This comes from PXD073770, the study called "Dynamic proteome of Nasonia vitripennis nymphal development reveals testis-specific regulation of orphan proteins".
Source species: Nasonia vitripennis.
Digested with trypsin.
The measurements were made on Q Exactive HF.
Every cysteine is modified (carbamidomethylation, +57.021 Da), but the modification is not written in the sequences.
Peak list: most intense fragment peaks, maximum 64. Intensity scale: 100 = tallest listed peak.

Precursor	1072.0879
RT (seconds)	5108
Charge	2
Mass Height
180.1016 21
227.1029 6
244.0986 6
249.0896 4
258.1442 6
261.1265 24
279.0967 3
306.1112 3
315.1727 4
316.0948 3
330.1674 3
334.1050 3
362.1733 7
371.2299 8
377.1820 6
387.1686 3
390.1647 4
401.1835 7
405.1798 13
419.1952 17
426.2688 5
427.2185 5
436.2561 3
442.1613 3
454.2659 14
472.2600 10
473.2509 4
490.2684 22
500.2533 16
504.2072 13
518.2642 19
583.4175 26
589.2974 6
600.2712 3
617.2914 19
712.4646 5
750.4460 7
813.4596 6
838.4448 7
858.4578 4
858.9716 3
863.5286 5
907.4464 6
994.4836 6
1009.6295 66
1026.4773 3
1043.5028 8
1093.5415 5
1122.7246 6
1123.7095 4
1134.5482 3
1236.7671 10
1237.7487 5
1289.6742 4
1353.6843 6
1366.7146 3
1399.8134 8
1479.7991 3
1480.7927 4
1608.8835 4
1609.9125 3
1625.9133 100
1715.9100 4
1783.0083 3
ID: LM(+15.99)TGVPEYNIPSLEPLLLK
Est. probability: 99%
Modifications: oxidation on M2 | Matched intensity: 67% | Bonds covered: 8 of 18 | Protein: Uncharacterized protein (100123404, A0A7M7G8C6) | Location: 52-70 | Taxon: Nasonia vitripennis | Precursor neutral mass: 2142.161 Da
Ion assignments:
583.4175: y_5
712.4646: y_6
1009.6295: y_9
1399.8134: y_12
1625.9133: y_14
813.4596: y_14(2+)
261.1265: b_2
362.1733: b_3
419.1952: b_4
518.2642: b_5
1134.5482: b_10
1608.8835: y_14-NH3
401.1835: b_4-H2O
454.2659: b_5-CH4SO
500.2533: b_5-H2O
490.2684: a_5
227.1029: int. PE
249.0896: int. M(+15.99)T
258.1442: int. TGV
306.1112: int. M(+15.99)TG
330.1674: int. SLE
390.1647: int. PEY
405.1798: int. M(+15.99)TGV
427.2185: int. PSLE
504.2072: int. PEYN
617.2914: int. PEYNI